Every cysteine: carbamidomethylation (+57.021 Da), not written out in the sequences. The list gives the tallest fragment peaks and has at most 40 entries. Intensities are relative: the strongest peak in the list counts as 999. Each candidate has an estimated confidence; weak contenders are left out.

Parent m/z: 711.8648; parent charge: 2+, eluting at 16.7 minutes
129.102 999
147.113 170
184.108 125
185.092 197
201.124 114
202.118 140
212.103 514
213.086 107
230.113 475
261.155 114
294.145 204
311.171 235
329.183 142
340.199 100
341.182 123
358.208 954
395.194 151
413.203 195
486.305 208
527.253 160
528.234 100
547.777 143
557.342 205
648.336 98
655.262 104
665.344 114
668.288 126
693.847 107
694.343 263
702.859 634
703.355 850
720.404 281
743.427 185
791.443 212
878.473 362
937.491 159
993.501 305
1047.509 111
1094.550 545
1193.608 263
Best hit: QTVTDSAYAKPNK
Assignment confidence: 0.99
Close rivals: -
Cleavages seen: 11 of 12; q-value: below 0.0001; Measured neutral mass: 1421.715 Da; Order not shown by the fragments: Q1-T2
Fragment matches:
129.102,y1-H2O
358.208,y3
703.355,prec-NH3++
702.859,prec-H2O++
1094.550,y10
212.103,b2-H2O
230.113,b2
878.473,y8
993.501,y9
720.404,y6
1193.608,y11
311.171,b3-H2O
791.443,y7
486.305,y4
557.342,y5
413.203,b4-NH3
147.113,y1
527.253,b5-H2O
547.777,y10++
329.183,b3
202.118,a2
341.182,y3-NH3
261.155,y2
201.124,TV internal
1047.509,b10-H2O
213.086,b2-NH3
528.234,b5-NH3
340.199,y3-H2O

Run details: The sample is from Nasonia vitripennis. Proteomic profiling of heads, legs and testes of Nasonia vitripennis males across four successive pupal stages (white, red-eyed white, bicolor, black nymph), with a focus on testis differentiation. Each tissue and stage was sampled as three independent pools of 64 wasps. Enzyme used for proteolysis: trypsin. The data come from Q Exactive HF.